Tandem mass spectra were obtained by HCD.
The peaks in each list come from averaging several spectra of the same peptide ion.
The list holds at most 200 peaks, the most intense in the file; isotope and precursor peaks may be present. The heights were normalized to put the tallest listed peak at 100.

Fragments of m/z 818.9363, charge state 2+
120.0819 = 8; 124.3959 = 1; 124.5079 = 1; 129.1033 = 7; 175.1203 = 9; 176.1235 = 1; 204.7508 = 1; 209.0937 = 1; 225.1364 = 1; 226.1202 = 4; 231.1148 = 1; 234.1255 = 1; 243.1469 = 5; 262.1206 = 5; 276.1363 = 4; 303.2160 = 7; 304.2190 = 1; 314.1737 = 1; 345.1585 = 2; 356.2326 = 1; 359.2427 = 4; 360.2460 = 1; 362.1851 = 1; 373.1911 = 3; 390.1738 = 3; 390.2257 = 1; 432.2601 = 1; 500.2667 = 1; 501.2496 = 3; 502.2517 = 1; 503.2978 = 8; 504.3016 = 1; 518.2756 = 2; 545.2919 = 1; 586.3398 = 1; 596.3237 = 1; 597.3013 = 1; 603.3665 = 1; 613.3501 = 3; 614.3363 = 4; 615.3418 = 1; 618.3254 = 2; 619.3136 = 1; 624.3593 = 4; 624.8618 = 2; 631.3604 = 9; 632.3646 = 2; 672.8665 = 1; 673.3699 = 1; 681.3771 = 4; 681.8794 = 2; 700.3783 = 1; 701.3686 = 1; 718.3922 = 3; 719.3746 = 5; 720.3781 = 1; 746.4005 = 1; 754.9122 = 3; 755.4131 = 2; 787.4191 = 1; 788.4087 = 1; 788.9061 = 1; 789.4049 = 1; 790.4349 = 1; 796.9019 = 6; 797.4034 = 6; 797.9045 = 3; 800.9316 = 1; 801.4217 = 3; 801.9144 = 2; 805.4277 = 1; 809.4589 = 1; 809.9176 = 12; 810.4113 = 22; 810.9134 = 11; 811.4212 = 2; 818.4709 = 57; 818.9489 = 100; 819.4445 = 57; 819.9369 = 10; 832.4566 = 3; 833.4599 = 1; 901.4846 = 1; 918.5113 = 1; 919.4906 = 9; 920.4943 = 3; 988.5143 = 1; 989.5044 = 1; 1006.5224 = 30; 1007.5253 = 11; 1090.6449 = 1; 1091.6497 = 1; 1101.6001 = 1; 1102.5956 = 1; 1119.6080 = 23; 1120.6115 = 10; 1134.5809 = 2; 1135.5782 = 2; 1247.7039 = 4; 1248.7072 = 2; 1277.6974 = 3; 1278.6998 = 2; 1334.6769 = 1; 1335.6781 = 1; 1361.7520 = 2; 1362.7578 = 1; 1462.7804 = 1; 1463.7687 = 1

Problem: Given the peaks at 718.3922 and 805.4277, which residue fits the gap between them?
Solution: The spacing of 87.0355 matches serine (S), whose residue mass is 87.0320.

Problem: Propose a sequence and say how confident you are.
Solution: GAFNKLSSLTDAEKR (99%)

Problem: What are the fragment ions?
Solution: Imm-F = 120.0819; y1 = 175.1203; y1 M+1 = 176.1235; internal FN-CO = 234.1255; internal NK = 243.1469; internal FN = 262.1206; b3 = 276.1363; y2 = 303.2160; y2 M+1 = 304.2190; internal NKL = 356.2326; y3 = 432.2601; b5-H2O = 500.2667; b5-NH3 = 501.2496; b5-NH3 M+1 = 502.2517; y4 = 503.2978; y4 M+1 = 504.3016; b5 = 518.2756; a6 = 603.3665; b6-H2O = 613.3501; b6-NH3 = 614.3363; b6-NH3 M+1 = 615.3418; y5 = 618.3254; y11^2 = 624.3593; y11^2 M+1 = 624.8618; b6 = 631.3604; b6 M+1 = 632.3646; y12-NH3^2 = 672.8665; y12-NH3^2 M+1 = 673.3699; y12^2 = 681.3771; y12^2 M+1 = 681.8794; b7-H2O = 700.3783; b7-NH3 = 701.3686; b7 = 718.3922; y6 = 719.3746; y6 M+1 = 720.3781; y13-NH3^2 = 746.4005; y13^2 = 754.9122; y13^2 M+1 = 755.4131; b8-H2O = 787.4191; y14^2 = 790.4349; b8 = 805.4277; prec^2 = 818.9489; prec^2 M+1 = 819.4445; prec^2 M+2 = 819.9369; y7 = 832.4566; y7 M+1 = 833.4599; b9-NH3 = 901.4846; b9 = 918.5113; y8 = 919.4906; y8 M+1 = 920.4943; y9-H2O = 988.5143; y9-NH3 = 989.5044; y9 = 1006.5224; y9 M+1 = 1007.5253; y10-H2O = 1101.6001; y10-H2O M+1 = 1102.5956; y10 = 1119.6080; y10 M+1 = 1120.6115; b11 = 1134.5809; b11 M+1 = 1135.5782; y11 = 1247.7039; y11 M+1 = 1248.7072; b13 = 1334.6769; b13 M+1 = 1335.6781; y12 = 1361.7520; y12 M+1 = 1362.7578

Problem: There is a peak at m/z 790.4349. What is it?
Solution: m/z 790.4349 is identified as y14^2, representing the last 14 residues (AFNKLSSLTDAEKR), charge 2+.

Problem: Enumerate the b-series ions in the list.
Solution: b3, b5, b6, b7, b8, b9, b11 and b13.

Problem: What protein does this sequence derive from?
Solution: L-threonine dehydratase catabolic TdcB (tdcB, P0AGF6), residues 61 to 75.